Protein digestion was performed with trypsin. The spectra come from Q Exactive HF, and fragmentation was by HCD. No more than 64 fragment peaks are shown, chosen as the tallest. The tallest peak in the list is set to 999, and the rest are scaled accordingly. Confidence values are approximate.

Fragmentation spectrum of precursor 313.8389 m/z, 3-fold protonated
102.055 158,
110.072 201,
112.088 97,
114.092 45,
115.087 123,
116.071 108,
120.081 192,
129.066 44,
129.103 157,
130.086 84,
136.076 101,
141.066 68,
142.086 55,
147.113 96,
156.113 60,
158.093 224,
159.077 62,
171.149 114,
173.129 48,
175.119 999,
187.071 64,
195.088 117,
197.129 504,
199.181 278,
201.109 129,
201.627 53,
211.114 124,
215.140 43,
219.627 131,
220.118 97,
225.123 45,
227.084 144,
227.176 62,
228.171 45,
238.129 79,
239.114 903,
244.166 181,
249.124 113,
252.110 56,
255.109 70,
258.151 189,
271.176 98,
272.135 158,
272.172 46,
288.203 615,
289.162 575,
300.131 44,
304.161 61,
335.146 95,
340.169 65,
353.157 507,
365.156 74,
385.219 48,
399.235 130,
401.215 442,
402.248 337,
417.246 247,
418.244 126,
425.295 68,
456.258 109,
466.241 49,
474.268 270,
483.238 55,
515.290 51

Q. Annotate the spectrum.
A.
175.119	y1
239.114	b2
288.203	y2
353.157	b3
474.268	y4
417.246	y3
158.093	y1-NH3
110.072	Imm-H
102.055	Imm-E
399.235	y3-H2O
456.258	y4-H2O
271.176	y2-NH3
112.088	Imm-R-NH3
335.146	b3-H2O
187.071	internal-GE
159.077	internal-GE-CO
252.110	internal-HN
466.241	b4

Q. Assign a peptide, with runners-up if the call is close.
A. {"THNLGELR": "99%"}